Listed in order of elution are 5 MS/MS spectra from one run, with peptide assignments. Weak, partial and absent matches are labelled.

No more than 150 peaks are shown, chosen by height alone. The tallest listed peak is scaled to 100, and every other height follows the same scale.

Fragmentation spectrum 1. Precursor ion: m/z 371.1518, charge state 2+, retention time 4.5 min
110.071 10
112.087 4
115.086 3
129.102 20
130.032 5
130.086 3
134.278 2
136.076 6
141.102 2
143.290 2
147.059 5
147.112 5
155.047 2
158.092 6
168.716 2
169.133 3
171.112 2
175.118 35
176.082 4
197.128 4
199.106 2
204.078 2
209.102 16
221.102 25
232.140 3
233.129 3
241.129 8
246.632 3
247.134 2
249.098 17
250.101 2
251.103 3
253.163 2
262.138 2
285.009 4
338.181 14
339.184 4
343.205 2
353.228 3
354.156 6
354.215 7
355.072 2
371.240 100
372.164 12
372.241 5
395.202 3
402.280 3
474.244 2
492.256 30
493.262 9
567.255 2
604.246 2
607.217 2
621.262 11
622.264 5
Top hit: not identified

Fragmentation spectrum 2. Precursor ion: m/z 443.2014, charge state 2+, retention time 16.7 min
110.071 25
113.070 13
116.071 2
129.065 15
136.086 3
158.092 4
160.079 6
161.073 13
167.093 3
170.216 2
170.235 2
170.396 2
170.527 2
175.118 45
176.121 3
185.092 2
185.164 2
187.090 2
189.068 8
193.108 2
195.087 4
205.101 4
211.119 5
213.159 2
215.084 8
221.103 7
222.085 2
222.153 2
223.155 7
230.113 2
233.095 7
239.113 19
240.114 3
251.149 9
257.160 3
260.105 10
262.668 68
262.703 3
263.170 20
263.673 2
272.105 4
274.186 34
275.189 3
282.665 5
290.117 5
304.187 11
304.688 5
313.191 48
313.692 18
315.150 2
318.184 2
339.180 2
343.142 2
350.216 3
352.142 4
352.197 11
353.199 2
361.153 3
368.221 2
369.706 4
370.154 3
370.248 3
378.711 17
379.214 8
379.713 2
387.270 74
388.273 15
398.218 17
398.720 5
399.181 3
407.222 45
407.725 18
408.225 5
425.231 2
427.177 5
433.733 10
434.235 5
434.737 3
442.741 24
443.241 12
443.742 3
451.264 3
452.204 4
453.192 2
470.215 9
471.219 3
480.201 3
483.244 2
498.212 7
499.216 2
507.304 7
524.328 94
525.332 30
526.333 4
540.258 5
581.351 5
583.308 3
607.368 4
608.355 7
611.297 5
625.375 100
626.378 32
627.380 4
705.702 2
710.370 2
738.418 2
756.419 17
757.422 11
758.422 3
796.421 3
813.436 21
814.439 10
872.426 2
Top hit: no reliable match

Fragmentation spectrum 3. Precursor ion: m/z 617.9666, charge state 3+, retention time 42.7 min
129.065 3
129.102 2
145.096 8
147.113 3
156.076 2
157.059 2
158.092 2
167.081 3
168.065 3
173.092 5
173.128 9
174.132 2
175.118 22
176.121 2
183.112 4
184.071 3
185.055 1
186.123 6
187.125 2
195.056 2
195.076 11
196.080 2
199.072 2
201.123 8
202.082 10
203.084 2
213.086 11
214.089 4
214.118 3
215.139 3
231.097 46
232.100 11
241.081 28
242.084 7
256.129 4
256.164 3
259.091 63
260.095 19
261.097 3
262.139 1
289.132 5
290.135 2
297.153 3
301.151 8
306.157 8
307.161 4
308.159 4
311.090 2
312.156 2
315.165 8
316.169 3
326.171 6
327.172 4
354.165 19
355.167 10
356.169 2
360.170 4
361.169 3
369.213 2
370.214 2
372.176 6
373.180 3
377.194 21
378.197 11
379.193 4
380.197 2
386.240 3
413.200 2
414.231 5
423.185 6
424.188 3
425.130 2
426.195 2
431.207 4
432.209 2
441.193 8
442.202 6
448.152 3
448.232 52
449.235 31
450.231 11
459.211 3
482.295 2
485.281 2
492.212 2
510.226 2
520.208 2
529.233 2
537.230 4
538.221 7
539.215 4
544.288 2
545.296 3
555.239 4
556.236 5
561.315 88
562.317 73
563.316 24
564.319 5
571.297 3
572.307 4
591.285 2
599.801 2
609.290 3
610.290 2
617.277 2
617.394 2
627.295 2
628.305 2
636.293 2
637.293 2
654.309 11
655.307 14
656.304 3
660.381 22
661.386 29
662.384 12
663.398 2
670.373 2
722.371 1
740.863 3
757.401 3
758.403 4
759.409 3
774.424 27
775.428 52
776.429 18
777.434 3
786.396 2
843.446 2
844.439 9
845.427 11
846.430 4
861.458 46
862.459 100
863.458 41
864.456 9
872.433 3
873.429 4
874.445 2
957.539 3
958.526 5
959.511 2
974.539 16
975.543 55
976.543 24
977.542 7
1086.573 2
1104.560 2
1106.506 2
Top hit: unknown
Seems to contain ions of: EELSNVLAAMR, 2+, precursor 616.82. Ions: y1 175.118, b2 259.091, y2 306.157, b3 372.176, y3 377.194, y4 448.232, b4 459.211, y5 561.315, y6 660.381, y7 774.424, y8 861.458, y9 974.539

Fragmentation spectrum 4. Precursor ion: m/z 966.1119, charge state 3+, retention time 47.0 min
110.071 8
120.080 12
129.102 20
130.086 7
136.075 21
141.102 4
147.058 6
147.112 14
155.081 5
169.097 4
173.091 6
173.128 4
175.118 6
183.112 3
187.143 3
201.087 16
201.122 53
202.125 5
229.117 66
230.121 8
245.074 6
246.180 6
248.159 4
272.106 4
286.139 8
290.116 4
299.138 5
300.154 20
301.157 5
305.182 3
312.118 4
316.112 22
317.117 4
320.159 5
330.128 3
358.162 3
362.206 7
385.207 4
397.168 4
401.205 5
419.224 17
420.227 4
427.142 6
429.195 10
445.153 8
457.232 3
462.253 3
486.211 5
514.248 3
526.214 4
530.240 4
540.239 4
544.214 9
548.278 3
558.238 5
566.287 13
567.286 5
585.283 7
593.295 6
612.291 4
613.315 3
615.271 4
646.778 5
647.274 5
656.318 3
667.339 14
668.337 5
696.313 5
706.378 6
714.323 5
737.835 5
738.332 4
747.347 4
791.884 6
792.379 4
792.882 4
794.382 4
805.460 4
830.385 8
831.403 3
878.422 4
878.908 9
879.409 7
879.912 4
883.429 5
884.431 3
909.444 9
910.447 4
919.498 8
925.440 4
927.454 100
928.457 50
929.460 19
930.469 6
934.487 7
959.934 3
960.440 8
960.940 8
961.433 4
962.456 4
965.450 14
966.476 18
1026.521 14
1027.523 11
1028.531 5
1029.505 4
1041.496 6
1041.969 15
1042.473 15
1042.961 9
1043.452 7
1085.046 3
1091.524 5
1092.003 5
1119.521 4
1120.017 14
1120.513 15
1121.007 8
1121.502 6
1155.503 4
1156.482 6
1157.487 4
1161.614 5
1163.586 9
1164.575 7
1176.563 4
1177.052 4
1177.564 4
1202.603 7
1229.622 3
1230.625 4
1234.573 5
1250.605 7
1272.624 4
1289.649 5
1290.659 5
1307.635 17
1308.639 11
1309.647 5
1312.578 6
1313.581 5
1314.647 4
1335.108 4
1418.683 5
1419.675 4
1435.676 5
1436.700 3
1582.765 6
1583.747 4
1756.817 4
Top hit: unidentified

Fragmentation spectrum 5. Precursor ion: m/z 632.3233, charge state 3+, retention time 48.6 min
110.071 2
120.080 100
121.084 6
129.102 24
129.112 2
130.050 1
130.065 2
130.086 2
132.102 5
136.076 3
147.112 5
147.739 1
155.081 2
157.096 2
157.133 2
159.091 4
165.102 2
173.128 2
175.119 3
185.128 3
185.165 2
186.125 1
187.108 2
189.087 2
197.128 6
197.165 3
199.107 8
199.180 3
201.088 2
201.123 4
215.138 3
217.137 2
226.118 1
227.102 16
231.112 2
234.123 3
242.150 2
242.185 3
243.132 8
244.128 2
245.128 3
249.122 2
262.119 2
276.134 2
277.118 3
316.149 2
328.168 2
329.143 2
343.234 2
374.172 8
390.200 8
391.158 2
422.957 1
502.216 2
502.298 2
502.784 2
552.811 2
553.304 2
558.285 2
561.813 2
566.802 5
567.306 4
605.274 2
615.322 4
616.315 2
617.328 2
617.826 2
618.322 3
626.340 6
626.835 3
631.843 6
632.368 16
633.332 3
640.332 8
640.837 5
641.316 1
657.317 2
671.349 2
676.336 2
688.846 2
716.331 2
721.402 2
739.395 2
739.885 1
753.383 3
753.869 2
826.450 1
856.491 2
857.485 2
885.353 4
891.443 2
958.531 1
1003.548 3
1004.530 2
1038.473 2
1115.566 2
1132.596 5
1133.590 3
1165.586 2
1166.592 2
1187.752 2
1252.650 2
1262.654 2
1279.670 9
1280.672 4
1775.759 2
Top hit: unknown

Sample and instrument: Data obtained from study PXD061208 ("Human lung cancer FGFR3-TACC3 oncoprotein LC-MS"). The specimen is from Homo sapiens. Conditions of this sample: strain: A549; material: cell lysate immunoprecipitate; genotype: FGFR3 overexpression; extract: anti-FLAG immunoprecipitation. Enzyme: trypsin. Measured on Orbitrap Exploris 480 (HCD).